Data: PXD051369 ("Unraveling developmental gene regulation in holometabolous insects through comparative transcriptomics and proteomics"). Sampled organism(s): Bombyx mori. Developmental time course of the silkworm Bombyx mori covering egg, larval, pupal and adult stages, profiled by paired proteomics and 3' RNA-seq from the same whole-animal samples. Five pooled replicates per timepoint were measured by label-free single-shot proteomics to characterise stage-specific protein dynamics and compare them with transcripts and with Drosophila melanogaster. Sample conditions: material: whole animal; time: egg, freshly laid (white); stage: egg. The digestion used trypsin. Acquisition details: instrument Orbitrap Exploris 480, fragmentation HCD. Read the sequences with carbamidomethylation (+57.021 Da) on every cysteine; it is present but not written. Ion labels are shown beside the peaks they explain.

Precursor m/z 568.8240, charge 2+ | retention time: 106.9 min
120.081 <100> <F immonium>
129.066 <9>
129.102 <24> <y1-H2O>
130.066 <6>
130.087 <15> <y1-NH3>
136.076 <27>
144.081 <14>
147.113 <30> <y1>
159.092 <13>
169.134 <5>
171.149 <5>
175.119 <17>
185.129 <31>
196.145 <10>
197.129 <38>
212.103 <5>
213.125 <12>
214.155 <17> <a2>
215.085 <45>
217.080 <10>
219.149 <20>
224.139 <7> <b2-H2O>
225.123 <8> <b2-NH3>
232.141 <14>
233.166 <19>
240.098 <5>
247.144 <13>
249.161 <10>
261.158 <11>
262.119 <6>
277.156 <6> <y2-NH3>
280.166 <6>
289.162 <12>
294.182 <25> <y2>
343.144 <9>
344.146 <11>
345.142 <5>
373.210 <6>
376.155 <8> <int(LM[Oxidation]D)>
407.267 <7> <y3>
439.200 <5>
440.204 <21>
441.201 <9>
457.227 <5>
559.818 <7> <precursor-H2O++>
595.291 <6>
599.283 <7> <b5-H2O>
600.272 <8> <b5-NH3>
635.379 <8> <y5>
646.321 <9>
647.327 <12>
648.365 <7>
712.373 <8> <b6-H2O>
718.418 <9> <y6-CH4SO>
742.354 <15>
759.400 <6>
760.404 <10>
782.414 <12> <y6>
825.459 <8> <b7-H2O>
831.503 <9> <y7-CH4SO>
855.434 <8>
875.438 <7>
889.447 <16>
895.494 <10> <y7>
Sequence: QLLM[Oxidation]DLLFK
Estimated confidence: 0.99
Modifications: oxidation on M4
Formula: C53H89N11O14S
Theoretical neutral mass: 1135.6311 Da
Precursor mass error: +2.0 ppm
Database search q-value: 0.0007